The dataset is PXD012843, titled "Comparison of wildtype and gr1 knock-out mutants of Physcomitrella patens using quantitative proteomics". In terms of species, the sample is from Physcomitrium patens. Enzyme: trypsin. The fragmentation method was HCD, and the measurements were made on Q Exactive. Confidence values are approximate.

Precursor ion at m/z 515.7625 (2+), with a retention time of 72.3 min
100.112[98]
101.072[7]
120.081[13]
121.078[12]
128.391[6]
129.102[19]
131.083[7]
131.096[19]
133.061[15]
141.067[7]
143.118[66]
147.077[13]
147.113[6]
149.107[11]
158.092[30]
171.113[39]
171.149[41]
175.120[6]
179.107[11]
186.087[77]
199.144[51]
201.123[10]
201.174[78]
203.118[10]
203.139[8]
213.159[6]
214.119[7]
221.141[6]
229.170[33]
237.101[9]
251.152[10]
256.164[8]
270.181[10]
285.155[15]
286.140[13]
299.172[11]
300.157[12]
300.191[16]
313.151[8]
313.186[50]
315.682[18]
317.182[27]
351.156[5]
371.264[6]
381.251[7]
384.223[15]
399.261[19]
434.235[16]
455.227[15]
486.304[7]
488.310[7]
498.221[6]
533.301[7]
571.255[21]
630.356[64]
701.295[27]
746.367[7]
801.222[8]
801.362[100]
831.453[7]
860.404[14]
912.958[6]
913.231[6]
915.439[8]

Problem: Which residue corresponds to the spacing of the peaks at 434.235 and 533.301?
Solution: Peak-to-peak difference 99.066; matches valine (V), residue mass 99.068.

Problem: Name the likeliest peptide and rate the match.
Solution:
1. GLDDPVASTR [99%]

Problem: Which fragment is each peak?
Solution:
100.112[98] ?
101.072[7] ?
120.081[13] ?
121.078[12] ?
128.391[6] ?
129.102[19] ?
131.083[7] ?
131.096[19] ?
133.061[15] ?
141.067[7] ?
143.118[66] a2
147.077[13] ?
147.113[6] ?
149.107[11] ?
158.092[30] y1-NH3
171.113[39] b2
171.149[41] ?
175.120[6] y1
179.107[11] ?
186.087[77] ?
199.144[51] ?
201.123[10] ?
201.174[78] ?
203.118[10] ?
203.139[8] ?
213.159[6] ?
214.119[7] ?
221.141[6] ?
229.170[33] ?
237.101[9] ?
251.152[10] ?
256.164[8] ?
270.181[10] ?
285.155[15] ?
286.140[13] b3
299.172[11] ?
300.157[12] ?
300.191[16] ?
313.151[8] ?
313.186[50] ?
315.682[18] y6^2
317.182[27] ?
351.156[5] ?
371.264[6] ?
381.251[7] ?
384.223[15] ?
399.261[19] ?
434.235[16] y4
455.227[15] ?
486.304[7] ?
488.310[7] ?
498.221[6] b5
533.301[7] y5
571.255[21] ?
630.356[64] y6
701.295[27] ?
746.367[7] ?
801.222[8] ?
801.362[100] ?
831.453[7] ?
860.404[14] y8
912.958[6] ?
913.231[6] ?
915.439[8] ?

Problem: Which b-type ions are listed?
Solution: b2, b3 and b5.

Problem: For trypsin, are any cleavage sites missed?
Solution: No missed sites.

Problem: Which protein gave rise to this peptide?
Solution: TOG domain-containing protein (LOC112274808, A0A2K1IMT6), residues 1920 to 1929.